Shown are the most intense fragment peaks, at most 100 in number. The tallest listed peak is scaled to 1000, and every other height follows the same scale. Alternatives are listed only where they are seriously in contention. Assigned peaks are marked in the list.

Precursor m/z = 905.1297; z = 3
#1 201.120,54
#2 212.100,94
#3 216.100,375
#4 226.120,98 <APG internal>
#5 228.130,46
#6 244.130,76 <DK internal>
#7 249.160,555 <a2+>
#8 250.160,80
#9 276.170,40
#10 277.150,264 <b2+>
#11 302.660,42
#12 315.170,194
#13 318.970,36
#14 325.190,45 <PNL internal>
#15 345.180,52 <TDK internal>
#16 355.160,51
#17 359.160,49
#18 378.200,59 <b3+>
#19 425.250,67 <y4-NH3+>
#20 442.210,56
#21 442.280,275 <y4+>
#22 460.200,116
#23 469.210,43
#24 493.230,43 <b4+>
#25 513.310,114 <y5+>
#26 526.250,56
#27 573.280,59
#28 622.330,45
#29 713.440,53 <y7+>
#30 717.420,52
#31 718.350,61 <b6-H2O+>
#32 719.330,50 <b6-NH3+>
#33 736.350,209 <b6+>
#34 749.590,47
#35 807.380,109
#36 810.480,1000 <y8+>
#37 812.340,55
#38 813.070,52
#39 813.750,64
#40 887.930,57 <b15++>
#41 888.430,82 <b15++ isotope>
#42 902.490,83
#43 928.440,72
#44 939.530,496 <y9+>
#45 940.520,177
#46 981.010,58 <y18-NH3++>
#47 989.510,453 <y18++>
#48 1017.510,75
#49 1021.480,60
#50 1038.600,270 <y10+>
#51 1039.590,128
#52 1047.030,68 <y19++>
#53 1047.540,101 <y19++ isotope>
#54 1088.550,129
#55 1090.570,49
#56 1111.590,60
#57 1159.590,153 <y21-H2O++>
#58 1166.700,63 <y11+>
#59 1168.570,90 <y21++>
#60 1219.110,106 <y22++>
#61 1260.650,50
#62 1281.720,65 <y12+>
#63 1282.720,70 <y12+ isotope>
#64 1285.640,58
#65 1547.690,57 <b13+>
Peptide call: YLTDKDPNLNEEDKVEPSLAPGIR (0.99)
Elemental formula: C118H189N31O42
Precursor mass error: +2.4 ppm
Explained intensity: 65%
Bonds covered: 13 of 23

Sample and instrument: Sample: Rattus norvegicus. Protein cleavage by trypsin. Spectra from Q Exactive HF-X.